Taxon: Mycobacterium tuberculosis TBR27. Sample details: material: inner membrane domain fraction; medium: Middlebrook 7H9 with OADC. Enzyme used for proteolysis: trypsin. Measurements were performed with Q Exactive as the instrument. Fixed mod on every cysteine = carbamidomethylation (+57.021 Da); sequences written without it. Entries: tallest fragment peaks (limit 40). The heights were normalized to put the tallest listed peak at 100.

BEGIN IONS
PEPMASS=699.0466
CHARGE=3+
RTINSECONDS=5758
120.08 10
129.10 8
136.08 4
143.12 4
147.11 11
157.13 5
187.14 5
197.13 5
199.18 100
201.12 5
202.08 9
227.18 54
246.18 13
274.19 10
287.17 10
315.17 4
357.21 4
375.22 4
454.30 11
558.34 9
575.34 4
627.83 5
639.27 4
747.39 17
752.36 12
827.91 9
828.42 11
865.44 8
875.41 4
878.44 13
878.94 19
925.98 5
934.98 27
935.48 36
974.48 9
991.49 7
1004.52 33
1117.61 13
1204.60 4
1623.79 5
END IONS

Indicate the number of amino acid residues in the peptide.
The peptide has 20 residues.

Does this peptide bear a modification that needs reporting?
No, none.

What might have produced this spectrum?
LILTADVDHLGSIGDTVEVK
Estimated confidence: very strong

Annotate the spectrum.
129.10 (y1-H2O) | 147.11 (y1) | 199.18 (a2) | 201.12 (int. SI) | 227.18 (b2) | 246.18 (y2) | 315.17 (int. GSIG) | 357.21 (y3-H2O) | 375.22 (y3) | 575.34 (y5) | 627.83 (y12++) | 747.39 (y7) | 827.91 (y16++) | 828.42 (y16++ 13C) | 878.44 (y17++) | 878.94 (y17++ 13C) | 925.98 (y18-H2O++) | 934.98 (y18++) | 935.48 (y18++ 13C) | 1004.52 (y10) | 1117.61 (y11)